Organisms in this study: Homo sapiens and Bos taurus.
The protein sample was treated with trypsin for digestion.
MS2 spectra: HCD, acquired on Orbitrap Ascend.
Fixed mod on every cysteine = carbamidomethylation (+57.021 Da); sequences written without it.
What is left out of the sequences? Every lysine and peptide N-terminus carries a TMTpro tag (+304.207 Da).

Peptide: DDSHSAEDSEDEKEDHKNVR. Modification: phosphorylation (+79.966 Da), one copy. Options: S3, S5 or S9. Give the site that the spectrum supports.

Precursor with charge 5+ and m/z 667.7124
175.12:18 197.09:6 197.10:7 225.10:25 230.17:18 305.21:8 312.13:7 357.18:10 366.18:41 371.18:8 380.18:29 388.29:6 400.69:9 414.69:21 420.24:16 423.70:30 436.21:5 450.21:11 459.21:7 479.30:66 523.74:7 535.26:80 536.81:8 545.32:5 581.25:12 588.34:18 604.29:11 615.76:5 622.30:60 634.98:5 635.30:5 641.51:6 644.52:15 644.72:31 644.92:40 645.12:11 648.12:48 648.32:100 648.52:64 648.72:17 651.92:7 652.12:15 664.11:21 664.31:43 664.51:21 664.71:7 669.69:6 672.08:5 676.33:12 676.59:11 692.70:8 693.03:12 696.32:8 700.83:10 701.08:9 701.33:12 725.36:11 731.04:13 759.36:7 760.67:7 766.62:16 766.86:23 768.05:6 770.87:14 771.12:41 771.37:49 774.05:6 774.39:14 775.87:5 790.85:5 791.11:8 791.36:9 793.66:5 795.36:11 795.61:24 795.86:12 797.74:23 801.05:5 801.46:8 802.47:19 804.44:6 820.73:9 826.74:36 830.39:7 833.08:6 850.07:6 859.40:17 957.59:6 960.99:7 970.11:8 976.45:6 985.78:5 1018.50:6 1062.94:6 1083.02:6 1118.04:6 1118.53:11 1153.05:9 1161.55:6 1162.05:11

b5²⁺ at 423.70, b8²⁺ at 581.25 and y12³⁺ at 725.36 can be matched with the modification on S9, but not with it on S5. It is S9, and not S3, that fits b4²⁺ at 380.18, b5²⁺ at 423.70 and b3 at 622.30. The residue carrying it is S9: DDSHSAEDS(ph)EDEKEDHKNVR.

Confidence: very likely
Peak annotations:
y1 175.12
intact tag 305.21
SHS internal 312.13
b4-H2O²⁺ 371.18
b4²⁺ 380.18
b5-H2O²⁺ 414.69
b1 420.24
b5²⁺ 423.70
b6-H2O²⁺ 450.21
b6²⁺ 459.21
y5²⁺ 479.30
b7²⁺ 523.74
b2 535.26
y6²⁺ 536.81
y8³⁺ 545.32
b8²⁺ 581.25
y9³⁺ 588.34
b3-H2O 604.29
b9-H3PO4²⁺ 615.76
b3 622.30
prec-H3PO4⁵⁺ 648.12
prec-H3PO4⁵⁺ 13C 648.32
prec-H3PO4⁵⁺ 13C2 648.52
prec-H3PO4⁵⁺ 13C3 648.72
prec-H2O⁵⁺ 664.11
prec-NH3⁵⁺ 664.31
prec-NH3⁵⁺ 13C 664.51
prec-NH3⁵⁺ 13C2 664.71
y11³⁺ 669.69
y12³⁺ 725.36
b4 759.36
y15³⁺ 830.39
y16³⁺ 859.40
y5 957.59